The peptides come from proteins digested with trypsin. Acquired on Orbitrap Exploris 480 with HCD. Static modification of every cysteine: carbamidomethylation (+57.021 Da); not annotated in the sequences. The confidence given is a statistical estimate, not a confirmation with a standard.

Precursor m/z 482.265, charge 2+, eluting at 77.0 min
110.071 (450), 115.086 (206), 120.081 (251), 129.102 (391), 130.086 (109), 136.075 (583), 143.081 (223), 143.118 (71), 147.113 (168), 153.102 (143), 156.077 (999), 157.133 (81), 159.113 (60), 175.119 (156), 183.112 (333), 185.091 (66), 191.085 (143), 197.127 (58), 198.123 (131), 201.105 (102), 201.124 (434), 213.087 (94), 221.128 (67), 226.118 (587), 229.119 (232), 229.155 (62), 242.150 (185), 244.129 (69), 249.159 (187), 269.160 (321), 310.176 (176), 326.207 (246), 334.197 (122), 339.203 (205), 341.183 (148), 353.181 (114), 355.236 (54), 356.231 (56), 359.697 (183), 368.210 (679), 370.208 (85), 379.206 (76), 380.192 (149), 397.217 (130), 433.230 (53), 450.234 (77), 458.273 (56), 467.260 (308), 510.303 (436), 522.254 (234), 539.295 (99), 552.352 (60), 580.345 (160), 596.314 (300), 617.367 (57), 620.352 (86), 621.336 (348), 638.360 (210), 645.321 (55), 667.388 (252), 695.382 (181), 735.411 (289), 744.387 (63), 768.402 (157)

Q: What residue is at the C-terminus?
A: That is histidine (H).

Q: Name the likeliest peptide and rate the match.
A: LDPQLQLH
ID confidence: very strong

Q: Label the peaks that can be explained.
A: 110.071 [imm. H] | 156.077 [y1] | 201.124 [a2] | 229.119 [b2] | 269.160 [y2] | 339.203 [internal-PQL] | 355.236 [internal-LQL] | 359.697 [y6-NH3²⁺] | 368.210 [y6²⁺] | 370.208 [internal-QLQ] | 379.206 [y3-H2O] | 380.192 [y3-NH3] | 397.217 [y3] | 467.260 [internal-PQLQ] | 510.303 [y4] | 580.345 [internal-PQLQL] | 621.336 [y5-NH3] | 638.360 [y5] | 735.411 [y6]

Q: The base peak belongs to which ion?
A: m/z 156.077: y1, the last residue (H), charge 1+.

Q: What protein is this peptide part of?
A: Golgi apparatus protein 1 (Glg1, Q61543), residues 997 to 1004.